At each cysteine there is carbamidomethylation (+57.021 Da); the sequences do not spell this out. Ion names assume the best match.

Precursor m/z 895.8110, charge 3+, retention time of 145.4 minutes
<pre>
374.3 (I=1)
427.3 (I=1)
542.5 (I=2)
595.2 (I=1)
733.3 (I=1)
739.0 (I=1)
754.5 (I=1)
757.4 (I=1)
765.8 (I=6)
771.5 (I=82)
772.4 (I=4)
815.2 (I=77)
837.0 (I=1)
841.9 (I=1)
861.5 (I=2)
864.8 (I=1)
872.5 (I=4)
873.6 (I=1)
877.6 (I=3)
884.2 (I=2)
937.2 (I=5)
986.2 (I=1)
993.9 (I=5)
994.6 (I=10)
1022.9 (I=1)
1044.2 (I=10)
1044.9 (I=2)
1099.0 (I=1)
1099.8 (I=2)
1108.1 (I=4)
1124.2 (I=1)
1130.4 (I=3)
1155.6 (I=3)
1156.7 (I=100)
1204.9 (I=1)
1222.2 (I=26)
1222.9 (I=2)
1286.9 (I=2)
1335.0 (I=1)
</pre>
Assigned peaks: 771.5 is y20^3; 815.2 is y21^3; 872.5 is y15^2; 937.2 is y16^2; 994.6 is y17^2; 1044.2 is y18^2; 1108.1 is y19^2; 1130.4 is b20^2; 1156.7 is y20^2; 1222.2 is y21^2; 1286.9 is y22^2
Likeliest peptide: LEMPQVDEAELLEGLK(+8.01)QLVDIER(+10.01)
Confidence: tentative, 50%
Also possible: LEMPQVDEAELLEGLK(+8.01)QLVDLER(+10.01) (tentative, 50%)
I/L variants: identical fragment masses.

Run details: Sample from Staphylococcus aureus subsp. aureus str. Newman. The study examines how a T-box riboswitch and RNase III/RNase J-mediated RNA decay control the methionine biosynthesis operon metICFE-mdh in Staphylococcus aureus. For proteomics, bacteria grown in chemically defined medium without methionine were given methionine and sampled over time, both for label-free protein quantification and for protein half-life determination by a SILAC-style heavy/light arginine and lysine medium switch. The proteins were cleaved with trypsin. MS/MS fragmentation: CID. Fragment tolerance: 0.5 m/z.